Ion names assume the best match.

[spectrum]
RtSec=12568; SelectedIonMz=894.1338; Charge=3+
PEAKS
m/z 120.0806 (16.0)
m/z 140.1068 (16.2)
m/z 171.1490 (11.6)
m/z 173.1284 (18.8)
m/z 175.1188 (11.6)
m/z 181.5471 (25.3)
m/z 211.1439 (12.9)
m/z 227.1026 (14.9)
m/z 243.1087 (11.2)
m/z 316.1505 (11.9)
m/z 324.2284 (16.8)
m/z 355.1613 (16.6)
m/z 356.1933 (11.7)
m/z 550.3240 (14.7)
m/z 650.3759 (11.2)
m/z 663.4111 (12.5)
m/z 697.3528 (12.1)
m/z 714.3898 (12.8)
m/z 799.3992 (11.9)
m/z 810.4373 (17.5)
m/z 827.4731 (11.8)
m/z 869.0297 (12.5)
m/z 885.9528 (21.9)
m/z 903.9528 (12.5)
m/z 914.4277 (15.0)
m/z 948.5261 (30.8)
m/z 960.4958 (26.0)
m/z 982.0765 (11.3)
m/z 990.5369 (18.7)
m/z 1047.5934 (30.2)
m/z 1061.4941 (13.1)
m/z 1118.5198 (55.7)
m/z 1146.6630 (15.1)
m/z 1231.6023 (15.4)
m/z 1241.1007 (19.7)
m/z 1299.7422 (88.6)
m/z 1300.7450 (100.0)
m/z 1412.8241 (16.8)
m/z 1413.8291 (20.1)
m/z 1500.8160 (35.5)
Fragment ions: y10 = 1118.52 | Imm-F = 120.08 | y11 = 1231.60 | y8 = 914.43 | y9 = 1061.49 | y7 = 799.40 | a2 = 171.15
Proposed sequence: VVPTEK(prop)GQLLAEQLGFDFFEASAK, 40%
Precursor neutral mass: 2679.380 Da

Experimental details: Organisms in this study: Escherichia coli and Homo sapiens. The study tests whether pre-fixing cells with 4% formaldehyde, optionally followed by Triton X-100 permeabilization, preserves cell structure and improves in situ protein labeling and crosslinking for crosslinking mass spectrometry. These runs are monovalent NHS-ester labeling experiments in A549 lung carcinoma cells, comparing live cells with formaldehyde-fixed and fixed plus permeabilized cells, to measure the percent of the proteome labeled. Recorded for this sample: strain: A549; material: cells; treatment: 4% formaldehyde fixation; dose: 1 mM labeling reagent; time: 30 min labeling; medium: Ham's F-12K with 10% FBS. Protein cleavage by trypsin. The instrument was Orbitrap Eclipse, and the fragmentation method was HCD.